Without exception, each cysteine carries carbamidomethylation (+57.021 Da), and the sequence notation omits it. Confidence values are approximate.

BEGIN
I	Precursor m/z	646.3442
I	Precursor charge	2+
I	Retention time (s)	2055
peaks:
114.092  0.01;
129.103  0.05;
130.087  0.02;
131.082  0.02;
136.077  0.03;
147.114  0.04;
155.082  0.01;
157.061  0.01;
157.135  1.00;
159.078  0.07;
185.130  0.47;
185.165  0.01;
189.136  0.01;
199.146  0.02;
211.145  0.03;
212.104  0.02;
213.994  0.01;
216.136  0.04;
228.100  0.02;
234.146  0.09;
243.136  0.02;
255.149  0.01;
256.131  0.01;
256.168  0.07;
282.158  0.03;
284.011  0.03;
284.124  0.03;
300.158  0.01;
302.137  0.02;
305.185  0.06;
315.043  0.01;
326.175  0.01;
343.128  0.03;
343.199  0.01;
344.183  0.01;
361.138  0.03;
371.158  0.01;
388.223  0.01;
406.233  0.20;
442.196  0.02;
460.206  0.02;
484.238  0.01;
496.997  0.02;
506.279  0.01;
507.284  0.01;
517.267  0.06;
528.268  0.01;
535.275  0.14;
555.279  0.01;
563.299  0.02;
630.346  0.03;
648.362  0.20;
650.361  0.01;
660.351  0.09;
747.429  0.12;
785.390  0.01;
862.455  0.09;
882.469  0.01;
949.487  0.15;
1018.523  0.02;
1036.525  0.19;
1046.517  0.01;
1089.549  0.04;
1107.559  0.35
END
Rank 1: AIASSDVLETASK (high, 99%)
Chemical formula: C54H94N14O22
Theoretical neutral mass: 1290.6667 Da
Share of listed intensity explained: 85%
Bond coverage: 11 of 12
Source protein: HBS1-like protein (HBS1L, Q9Y450)
Location: 202-214
Observed mass: 1290.674 Da
Residues the ladder does not order: A1-I2
Peak assignments: {"y1": 147.114, "y2": 234.146, "y3": 305.185, "y4": 406.233, "y5": 535.275, "y6": 648.362, "y7": 747.429, "y8": 862.455, "y9": 949.487, "y10": 1036.525, "y11": 1107.559, "b2": 185.130, "b3": 256.168, "b4": 343.199, "y1-H2O": 129.103, "y1-NH3": 130.087, "y2-H2O": 216.136, "y4-H2O": 388.223, "y5-H2O": 517.267, "y6-H2O": 630.346, "y11-H2O": 1089.549, "a2": 157.135, "internal AS-CO": 131.082, "internal AS": 159.078, "internal LE": 243.136, "internal SDV-H2O": 284.124, "internal SDV": 302.137, "internal LET-H2O": 326.175, "internal LET": 344.183, "internal ASSD": 361.138}

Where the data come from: Species of origin: Homo sapiens. Fragmentation by HCD.